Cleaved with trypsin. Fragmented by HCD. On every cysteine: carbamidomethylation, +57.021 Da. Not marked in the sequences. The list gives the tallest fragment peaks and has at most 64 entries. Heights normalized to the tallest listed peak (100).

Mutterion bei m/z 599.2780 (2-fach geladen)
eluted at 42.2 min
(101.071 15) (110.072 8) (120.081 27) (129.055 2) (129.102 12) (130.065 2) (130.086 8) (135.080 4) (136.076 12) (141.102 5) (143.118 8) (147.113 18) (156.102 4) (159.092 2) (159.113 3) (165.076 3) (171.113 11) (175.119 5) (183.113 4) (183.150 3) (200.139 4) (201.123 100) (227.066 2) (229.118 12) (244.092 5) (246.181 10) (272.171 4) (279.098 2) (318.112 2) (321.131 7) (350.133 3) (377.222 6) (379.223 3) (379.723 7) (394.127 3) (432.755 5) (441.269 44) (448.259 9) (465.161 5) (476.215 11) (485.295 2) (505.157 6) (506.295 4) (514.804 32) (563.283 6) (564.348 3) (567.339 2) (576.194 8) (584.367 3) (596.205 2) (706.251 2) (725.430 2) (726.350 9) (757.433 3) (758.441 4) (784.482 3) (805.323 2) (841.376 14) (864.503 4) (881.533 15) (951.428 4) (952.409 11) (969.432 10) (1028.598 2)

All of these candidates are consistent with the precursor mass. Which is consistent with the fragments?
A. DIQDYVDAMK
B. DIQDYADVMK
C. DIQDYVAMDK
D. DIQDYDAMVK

D

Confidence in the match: 99%
Ions assigned:
  147.11 y1
  246.18 y2
  377.22 y3
  448.26 y4
  563.28 y5
  726.35 y6
  841.38 y7
  969.43 y8
  229.12 b2
  129.10 y1-H2O
  130.09 y1-NH3
  951.43 y8-H2O
  952.41 y8-NH3
  476.22 y8-H2O++
  201.12 a2
  244.09 internal QD
  279.10 internal DY
  318.11 internal DAM
  350.13 internal YDA
  394.13 internal DYD
  465.16 internal DYDA
  101.07 immonium Q
  136.08 immonium Y